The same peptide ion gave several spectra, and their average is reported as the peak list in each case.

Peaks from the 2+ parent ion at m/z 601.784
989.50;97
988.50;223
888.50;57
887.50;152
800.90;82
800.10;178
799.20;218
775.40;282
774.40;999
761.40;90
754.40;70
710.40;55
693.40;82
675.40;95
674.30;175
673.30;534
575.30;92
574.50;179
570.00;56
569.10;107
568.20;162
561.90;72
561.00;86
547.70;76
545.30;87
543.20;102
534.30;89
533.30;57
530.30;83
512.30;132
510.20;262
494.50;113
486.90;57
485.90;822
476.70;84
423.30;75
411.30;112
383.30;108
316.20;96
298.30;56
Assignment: VDTLTYSM(+15.99)EK - near certain, 99%
Chemical formula: C51H83N11O20S
Share of listed intensity explained: 65%
Protein: Hydroxamate siderophore receptor FhuE (fhuE, P16869)
Protein positions: 480-489
Taxon: Escherichia coli
Ion assignments: 423.30: y3; 510.20: y4; 673.30: y5; 774.40: y6; 887.50: y7; 988.50: y8; 316.20: b3; 530.30: b5; 693.40: b6; 485.90: y8-H2O 2+; 298.30: b3-H2O; 411.30: b4-H2O; 512.30: b5-H2O; 674.30: y5 isotope; 775.40: y6 isotope; 888.50: y7 isotope; 989.50: y8 isotope

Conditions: The origin of the sample is Escherichia coli. Frag. method: CID. Fragment tolerance: 0.5 m/z.